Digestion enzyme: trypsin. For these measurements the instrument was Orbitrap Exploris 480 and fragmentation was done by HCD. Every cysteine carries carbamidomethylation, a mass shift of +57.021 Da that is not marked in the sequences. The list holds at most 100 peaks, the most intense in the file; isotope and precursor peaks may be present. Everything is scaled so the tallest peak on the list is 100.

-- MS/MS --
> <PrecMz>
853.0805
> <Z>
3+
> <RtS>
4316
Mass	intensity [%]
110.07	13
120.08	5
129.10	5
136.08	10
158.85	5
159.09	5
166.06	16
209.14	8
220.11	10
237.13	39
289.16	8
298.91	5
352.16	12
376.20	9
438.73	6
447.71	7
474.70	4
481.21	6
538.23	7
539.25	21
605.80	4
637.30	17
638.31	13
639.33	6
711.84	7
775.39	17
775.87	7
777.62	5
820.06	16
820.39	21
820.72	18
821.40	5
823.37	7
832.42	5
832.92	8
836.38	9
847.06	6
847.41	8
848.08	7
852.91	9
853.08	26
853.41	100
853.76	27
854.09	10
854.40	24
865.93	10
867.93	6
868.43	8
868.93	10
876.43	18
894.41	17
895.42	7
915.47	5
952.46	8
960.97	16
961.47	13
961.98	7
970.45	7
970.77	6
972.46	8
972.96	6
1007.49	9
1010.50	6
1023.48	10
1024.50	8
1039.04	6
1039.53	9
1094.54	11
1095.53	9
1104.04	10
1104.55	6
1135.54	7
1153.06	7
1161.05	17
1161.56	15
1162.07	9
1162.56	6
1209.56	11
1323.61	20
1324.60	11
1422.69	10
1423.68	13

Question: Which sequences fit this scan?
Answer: {"VHDEGVWALQVNDAFTHVYSGGR": "confident"}

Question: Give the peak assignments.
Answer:
| m/z | ion |
|---|---|
| 110.07 | immonium H |
| 120.08 | immonium F |
| 136.08 | immonium Y |
| 159.09 | immonium W |
| 209.14 | a2 |
| 237.13 | b2 |
| 289.16 | y3 |
| 352.16 | b3 |
| 376.20 | y4 |
| 438.73 | y8++ |
| 447.71 | b8++ |
| 481.21 | b4 |
| 538.23 | b5 |
| 539.25 | y5 |
| 637.30 | b6 |
| 638.31 | y6 |
| 711.84 | y13++ |
| 775.39 | y7 |
| 775.87 | y14++ |
| 820.06 | y22+++ |
| 820.39 | y22+++ isotope |
| 820.72 | y22+++ 2nd isotope |
| 823.37 | b7 |
| 832.42 | y15++ |
| 832.92 | y15++ isotope |
| 847.06 | precursor-H2O+++ |
| 847.41 | precursor-NH3+++ |
| 853.08 | precursor+++ |
| 867.93 | y16++ |
| 868.43 | y16++ isotope |
| 868.93 | y16++ 2nd isotope |
| 876.43 | y8 |
| 894.41 | b8 |
| 952.46 | y17-NH3++ |
| 960.97 | y17++ |
| 961.47 | y17++ isotope |
| 961.98 | y17++ 2nd isotope |
| 1007.49 | b9 |
| 1010.50 | y18++ |
| 1023.48 | y9 |
| 1094.54 | y10 |
| 1135.54 | b10 |
| 1161.05 | y21++ |
| 1161.56 | y21++ isotope |
| 1209.56 | y11 |
| 1323.61 | y12 |
| 1324.60 | y12 isotope |
| 1422.69 | y13 |